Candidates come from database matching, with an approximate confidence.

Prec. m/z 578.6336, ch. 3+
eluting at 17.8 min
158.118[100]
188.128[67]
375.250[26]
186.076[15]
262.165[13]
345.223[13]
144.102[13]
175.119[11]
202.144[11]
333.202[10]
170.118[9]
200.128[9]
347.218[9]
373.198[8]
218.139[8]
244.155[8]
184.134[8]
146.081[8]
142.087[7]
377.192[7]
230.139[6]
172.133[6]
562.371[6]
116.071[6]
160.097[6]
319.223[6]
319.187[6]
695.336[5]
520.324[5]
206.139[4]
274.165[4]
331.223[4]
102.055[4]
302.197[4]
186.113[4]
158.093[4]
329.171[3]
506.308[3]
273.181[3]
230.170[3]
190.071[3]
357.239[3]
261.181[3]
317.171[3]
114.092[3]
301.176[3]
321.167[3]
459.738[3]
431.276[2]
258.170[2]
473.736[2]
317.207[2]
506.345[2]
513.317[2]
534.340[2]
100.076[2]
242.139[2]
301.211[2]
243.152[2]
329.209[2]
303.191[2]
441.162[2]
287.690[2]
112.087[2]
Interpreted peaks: -
Leading candidate: no peptide assigned
Observed mass: 1732.879 Da

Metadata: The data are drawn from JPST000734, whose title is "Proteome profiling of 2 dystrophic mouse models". Sample: Mus musculus. The sample: strain: C57BL/6 background; material: tibialis anterior muscle; health: mixed: healthy and Duchenne muscular dystrophy models; multiplexed genotypes: wild type, mdx, mdx52 (3 mice each); fraction: IEF fraction 49. Digest: trypsin. The spectra come from Q Exactive, and fragmentation was by HCD.